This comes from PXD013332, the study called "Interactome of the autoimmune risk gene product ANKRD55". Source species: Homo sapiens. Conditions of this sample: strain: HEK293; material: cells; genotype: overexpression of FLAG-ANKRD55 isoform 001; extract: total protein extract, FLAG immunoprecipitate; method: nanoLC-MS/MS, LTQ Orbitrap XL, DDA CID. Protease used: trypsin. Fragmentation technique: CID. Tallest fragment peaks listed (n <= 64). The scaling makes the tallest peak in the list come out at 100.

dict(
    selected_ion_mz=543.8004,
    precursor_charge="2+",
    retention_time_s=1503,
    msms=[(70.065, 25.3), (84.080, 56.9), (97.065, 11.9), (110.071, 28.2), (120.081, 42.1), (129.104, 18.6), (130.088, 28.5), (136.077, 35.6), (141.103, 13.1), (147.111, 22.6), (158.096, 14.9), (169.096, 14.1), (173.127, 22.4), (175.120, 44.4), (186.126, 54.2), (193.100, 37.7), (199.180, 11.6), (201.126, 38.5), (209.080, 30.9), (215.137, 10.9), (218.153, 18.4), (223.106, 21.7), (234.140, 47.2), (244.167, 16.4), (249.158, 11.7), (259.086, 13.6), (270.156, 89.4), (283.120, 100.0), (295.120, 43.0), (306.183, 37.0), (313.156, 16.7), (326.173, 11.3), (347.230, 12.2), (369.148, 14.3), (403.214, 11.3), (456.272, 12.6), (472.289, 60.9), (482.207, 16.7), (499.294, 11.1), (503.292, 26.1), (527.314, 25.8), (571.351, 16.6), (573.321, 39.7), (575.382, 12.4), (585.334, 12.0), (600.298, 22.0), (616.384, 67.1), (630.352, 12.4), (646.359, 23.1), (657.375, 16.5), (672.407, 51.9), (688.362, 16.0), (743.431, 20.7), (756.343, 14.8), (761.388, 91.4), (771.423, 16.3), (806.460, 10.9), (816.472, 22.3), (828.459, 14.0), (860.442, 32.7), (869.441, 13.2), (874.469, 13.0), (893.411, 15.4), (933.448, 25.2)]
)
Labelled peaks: 147.111: y1 +K; 218.153: y2 +A; 369.148: y3 +C(+47.98); 860.442: y7; 129.104: y1-H2O; 130.088: y1-NH3; 201.126: y2-NH3; 199.180: a2; 110.071: H immonium
Top candidate: ILLQHIC(+47.98)AK - very low, 35% / AAQAELKEAR - very low, 20%
Measured neutral mass: 1085.586 Da